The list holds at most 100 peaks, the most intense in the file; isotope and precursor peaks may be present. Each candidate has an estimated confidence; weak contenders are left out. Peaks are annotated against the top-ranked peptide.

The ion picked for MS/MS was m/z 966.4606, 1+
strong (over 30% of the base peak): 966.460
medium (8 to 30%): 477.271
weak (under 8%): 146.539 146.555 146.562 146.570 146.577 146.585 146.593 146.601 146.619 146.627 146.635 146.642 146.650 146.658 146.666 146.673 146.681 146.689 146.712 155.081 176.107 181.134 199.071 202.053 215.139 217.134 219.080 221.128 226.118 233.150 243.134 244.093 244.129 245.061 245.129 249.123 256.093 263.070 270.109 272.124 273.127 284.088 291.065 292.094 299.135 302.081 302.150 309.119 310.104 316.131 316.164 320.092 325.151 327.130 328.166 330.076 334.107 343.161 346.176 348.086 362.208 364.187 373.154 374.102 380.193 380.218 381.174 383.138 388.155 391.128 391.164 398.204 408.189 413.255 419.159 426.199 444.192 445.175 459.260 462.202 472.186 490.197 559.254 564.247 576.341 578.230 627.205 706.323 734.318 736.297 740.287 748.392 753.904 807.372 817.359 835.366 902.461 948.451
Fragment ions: 155.081 b2-CH4SO; 215.139 y2-H2O; 219.080 b2; 233.150 y2; 270.109 b3-CH4SO; 272.124 internal DGV; 320.092 internal M(ox)DG; 327.130 b4-CH4SO; 328.166 internal PFT-H2O; 334.107 b3; 346.176 internal PFT; 362.208 y3-H2O; 380.218 y3; 391.128 b4; 419.159 internal M(ox)DGV; 426.199 b5-CH4SO; 459.260 y4-H2O; 462.202 a5; 472.186 b5-H2O; 477.271 y4; 490.197 b5; 576.341 y5; 706.323 a7; 734.318 b7; 748.392 y7; 807.372 a8; 817.359 b8-H2O; 835.366 b8; 902.461 precursor-CH4SO; 948.451 precursor-H2O; 966.460 precursor
Proposed sequence: AM(ox)DGVPFTL, probability 0.99
Mods: oxidation on M2
Elemental formula: C43H67N9O14S
Calculated mass: 965.4528 Da
Precursor mass error: +0.5 ppm
Cleavages seen: 7 of 8
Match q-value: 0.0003
Protein's organism: Homo sapiens
Residues whose order the peaks leave open: A1-M2

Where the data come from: Organism(s): Homo sapiens. Recorded for this sample: run type: fraction series; strain: SK-N-MC expressing HLA-A*02:01; material: cells; health: Ewing sarcoma; treatment: untreated; extract: HLA class I peptides (bb7.2 immunoprecipitation); fraction: 1. The spectra come from peptides that were not subjected to protease digestion. Mass spectrometer: Orbitrap Fusion.